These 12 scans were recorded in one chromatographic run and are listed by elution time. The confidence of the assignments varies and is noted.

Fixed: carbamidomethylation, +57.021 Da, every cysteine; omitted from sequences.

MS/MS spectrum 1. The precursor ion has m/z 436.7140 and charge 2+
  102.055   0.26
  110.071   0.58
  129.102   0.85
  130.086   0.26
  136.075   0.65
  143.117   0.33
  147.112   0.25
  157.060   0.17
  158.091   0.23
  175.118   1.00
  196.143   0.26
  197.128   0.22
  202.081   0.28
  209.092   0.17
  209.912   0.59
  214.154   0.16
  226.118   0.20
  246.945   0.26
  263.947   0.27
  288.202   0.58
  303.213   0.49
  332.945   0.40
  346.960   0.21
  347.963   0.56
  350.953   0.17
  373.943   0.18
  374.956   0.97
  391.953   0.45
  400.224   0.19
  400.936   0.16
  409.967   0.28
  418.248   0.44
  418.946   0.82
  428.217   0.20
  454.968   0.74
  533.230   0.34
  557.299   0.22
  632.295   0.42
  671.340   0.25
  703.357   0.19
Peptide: SNNGPDLR (0.70)
Fragment matches: y1-NH3 158.091; y1 175.118; b2 202.081; y2 288.202; y5 557.299; y6 671.340

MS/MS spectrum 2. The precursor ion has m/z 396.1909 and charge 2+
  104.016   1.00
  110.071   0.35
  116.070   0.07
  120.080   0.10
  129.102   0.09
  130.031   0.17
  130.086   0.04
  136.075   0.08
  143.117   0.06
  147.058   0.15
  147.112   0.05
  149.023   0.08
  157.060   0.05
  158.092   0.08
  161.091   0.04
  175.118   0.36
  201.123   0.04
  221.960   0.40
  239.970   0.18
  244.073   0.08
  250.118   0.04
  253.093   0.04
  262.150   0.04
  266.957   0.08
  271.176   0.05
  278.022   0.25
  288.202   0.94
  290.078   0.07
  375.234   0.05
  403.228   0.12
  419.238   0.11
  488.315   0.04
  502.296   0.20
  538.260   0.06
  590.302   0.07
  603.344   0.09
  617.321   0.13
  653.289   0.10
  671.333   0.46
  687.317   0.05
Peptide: NSGNPFR (0.40)
Fragment matches: Imm-F 120.080; y1-NH3 158.092; y1 175.118; y3 419.238; y5 590.302

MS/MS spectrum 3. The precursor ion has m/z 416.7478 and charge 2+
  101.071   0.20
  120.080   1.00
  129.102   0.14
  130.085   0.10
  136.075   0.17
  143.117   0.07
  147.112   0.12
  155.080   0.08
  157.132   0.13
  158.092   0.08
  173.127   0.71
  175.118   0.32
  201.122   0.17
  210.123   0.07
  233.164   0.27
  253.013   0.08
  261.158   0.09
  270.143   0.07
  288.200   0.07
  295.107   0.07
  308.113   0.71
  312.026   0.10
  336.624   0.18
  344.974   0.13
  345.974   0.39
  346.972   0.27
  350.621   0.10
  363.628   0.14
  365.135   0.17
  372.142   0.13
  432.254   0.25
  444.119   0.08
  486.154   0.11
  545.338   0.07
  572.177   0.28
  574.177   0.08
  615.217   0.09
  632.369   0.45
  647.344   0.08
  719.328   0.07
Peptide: SISISVAR (0.85)
Calculated mass: 831.4814 Da | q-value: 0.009
Fragment matches: y1-NH3 158.092; a2 173.127; y1 175.118; b2 201.122; b3-H2O 270.143; y4 432.254; y5 545.338; y6 632.369

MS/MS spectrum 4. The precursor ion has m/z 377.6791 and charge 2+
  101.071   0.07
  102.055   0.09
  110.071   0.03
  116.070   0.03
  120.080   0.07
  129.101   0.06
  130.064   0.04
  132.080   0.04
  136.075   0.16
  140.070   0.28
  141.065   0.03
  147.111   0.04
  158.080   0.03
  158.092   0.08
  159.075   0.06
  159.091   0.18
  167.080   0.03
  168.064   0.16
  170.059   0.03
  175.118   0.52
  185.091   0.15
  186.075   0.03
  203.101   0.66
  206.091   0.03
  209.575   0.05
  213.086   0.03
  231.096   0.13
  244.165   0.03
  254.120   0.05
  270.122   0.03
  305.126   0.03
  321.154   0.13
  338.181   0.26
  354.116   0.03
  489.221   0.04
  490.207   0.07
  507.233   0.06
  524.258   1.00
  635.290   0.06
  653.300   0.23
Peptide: unidentified

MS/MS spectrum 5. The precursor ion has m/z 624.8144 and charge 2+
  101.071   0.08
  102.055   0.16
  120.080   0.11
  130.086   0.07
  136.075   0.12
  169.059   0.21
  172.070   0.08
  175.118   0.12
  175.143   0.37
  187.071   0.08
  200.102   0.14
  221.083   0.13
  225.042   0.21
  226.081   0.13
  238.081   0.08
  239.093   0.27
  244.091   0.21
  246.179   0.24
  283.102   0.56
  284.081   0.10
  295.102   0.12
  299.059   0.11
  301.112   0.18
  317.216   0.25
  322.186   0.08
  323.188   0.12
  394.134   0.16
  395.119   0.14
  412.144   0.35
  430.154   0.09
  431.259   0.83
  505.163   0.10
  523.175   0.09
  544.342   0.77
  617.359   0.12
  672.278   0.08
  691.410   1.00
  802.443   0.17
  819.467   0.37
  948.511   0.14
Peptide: NEGEKM(ox)IIGNK (0.35); or ENGEKM(ox)IIGNK (0.05)
The order of two neighbouring residues is in doubt.
Fragment matches, assuming the first: Imm-E 102.055; y1-NH3 130.086; internal-EG-H2O 169.059; internal-GN 172.070; internal-EG 187.071; b2-H2O 226.081; b2 244.091; b3-H2O 283.102; b3 301.112; b4-H2O 412.144; b4 430.154; y4 431.259; y5 544.342; y7-NH3 802.443; y7 819.467; y8 948.511

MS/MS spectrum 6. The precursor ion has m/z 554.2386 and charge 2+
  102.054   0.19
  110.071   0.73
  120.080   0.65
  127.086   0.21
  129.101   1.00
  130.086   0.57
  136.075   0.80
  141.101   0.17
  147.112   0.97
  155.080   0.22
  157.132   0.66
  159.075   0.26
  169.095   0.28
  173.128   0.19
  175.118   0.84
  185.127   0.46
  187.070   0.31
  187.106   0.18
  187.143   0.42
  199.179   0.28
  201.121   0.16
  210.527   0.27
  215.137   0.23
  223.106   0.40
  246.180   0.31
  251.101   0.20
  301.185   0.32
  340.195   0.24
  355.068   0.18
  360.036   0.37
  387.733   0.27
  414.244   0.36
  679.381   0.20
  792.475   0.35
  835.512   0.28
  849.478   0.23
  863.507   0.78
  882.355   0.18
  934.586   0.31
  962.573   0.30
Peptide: unidentified

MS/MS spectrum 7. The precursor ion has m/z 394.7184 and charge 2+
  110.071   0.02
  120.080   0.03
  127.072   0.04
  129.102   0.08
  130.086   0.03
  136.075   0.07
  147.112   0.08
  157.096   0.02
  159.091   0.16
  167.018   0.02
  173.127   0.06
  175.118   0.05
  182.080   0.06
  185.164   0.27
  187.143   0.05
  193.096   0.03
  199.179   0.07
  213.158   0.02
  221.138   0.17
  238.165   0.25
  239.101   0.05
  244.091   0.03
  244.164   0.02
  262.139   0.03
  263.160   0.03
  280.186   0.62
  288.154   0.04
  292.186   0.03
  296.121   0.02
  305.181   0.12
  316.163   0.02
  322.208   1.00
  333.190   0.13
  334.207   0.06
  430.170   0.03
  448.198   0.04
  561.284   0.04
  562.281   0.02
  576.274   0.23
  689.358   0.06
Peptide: VIGGEWK (0.70)
Fragment matches: y1-H2O 129.102; y1-NH3 130.086; y1 147.112; Imm-W 159.091; a2 185.164; b2 213.158; internal-GGE 244.091; y2-NH3 316.163; y2 333.190; internal-GGEW 430.170; y5 576.274; y6 689.358

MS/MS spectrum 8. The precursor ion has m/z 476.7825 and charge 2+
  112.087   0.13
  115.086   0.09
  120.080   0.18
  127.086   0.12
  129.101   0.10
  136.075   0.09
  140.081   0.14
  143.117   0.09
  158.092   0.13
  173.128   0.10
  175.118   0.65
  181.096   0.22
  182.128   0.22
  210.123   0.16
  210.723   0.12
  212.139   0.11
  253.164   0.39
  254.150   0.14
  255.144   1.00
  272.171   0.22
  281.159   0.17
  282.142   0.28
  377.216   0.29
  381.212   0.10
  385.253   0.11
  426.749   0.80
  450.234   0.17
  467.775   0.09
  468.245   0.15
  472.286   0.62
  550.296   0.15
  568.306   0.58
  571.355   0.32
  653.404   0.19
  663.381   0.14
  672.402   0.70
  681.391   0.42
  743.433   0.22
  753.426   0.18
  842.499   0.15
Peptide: none found

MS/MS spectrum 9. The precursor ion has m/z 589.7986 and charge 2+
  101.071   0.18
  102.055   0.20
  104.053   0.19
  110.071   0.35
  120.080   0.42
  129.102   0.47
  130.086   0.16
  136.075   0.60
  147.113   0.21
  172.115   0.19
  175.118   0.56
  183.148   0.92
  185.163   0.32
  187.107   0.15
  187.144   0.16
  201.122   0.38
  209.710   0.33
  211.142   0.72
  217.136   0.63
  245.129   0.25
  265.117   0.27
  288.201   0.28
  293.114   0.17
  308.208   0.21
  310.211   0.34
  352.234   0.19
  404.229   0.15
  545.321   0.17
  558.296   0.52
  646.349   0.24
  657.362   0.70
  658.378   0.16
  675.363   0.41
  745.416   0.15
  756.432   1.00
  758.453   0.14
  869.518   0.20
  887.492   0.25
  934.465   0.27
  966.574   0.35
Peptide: MLAGMPSSLSGK (0.60)
Fragment matches: Imm-M 104.053; y1-H2O 129.102; y1-NH3 130.086; y1 147.113; y2-NH3 187.107; a2 217.136; b2 245.129; y7-H2O 657.362; y7 675.363; y10 934.465

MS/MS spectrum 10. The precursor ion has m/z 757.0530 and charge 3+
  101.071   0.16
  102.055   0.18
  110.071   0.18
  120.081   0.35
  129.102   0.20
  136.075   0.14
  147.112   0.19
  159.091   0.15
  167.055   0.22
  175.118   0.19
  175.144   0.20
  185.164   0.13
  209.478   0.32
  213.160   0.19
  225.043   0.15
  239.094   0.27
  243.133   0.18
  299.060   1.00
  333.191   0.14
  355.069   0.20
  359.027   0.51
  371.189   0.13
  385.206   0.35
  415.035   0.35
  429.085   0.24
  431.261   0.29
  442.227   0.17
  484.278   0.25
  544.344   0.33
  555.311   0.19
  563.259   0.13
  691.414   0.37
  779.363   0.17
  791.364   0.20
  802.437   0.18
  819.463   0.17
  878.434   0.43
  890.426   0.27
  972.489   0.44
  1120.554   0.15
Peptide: none found

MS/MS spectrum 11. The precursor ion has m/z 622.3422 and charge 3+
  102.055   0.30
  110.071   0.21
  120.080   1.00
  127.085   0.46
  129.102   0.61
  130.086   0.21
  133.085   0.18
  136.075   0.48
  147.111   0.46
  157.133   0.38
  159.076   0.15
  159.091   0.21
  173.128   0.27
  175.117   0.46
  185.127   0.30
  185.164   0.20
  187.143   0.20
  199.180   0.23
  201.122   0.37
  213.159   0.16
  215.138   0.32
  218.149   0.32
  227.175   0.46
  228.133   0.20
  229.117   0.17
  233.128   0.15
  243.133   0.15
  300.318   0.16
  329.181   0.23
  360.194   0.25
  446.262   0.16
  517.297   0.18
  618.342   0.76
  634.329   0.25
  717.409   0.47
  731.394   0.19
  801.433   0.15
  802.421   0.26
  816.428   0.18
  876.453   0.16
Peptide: no peptide assigned

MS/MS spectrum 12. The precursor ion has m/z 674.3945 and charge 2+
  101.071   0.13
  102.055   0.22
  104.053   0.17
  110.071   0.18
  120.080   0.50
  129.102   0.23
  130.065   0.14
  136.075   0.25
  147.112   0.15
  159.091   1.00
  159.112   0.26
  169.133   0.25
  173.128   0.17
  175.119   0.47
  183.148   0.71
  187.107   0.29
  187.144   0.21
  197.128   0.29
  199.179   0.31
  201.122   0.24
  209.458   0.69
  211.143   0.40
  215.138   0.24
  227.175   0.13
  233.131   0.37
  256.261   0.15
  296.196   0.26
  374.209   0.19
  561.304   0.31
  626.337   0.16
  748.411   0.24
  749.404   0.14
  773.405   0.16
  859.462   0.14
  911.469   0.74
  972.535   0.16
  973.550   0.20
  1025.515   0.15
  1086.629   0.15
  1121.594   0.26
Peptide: no confident match

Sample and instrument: Cleaved with trypsin. Run on Q Exactive HF-X.